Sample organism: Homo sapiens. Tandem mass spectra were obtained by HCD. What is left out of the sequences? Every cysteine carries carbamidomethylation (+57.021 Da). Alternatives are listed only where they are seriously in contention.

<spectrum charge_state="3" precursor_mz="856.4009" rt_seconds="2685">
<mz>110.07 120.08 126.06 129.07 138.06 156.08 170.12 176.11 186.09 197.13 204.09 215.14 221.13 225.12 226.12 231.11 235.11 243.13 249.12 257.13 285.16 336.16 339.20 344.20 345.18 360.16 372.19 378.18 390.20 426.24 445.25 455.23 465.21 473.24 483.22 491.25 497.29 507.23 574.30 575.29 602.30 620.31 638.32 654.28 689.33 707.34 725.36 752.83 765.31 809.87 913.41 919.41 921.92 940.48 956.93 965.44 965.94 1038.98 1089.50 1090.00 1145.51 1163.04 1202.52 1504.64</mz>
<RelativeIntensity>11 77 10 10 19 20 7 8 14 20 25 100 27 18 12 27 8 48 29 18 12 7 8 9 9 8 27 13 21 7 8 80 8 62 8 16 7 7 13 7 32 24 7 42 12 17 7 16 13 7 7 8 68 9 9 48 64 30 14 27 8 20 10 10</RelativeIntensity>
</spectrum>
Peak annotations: y1 +H 156.08 | y2 +T 257.13 | y2++ 129.07 | y6 654.28 | y8 +HQ 919.41 | y10 +PE 1145.51 | y11 +G 1202.52 | y14 +STN 1504.64 | y14++ 752.83 | y17++ +PQI 921.92 | y18++ +S 965.44 | y19++ +F 1038.98 | y20++ +T 1089.50 | y21++ +F 1163.04 | b2 +EI 243.13 | b3 +F 390.20 | b4 +T 491.25 | b5 +F 638.32 | b6 +S 725.36 | y7-NH3 765.31 | y17-NH3++ 913.41 | y18-NH3++ 956.93 | b2-H2O 225.12 | b3-H2O 372.19 | b4-H2O 473.24 | b5-H2O 620.31 | b6-H2O 707.34 | a2 215.14 | internal FT-CO 221.13 | internal PQ 226.12 | internal FT-H2O 231.11 | internal FS 235.11 | internal FT 249.12 | internal TFS 336.16 | internal PQI 339.20 | internal SPQI 426.24 | internal FTFS 483.22 | imm. H 110.07 | imm. F 120.08 | y18++ 13C 965.94 | y20++ 13C 1090.00
Candidate sequences:
- EIFTFSPQISTNGPEHQPNGETH | near certain, 99%
Theoretical neutral mass: 2566.1724 Da; Explained intensity: 75%; Backbone bonds with an ion: 12 of 22; Protein: Calcium-activated chloride channel regulator 2 (CLCA2, Q9UQC9); Residues: 835-857; Taxon: Homo sapiens; Neutral mass: 2566.181 Da; Residues whose order the peaks leave open: E1-I2, P7-I9, S10-N12, P14-E15, H16-Q17, P18-E21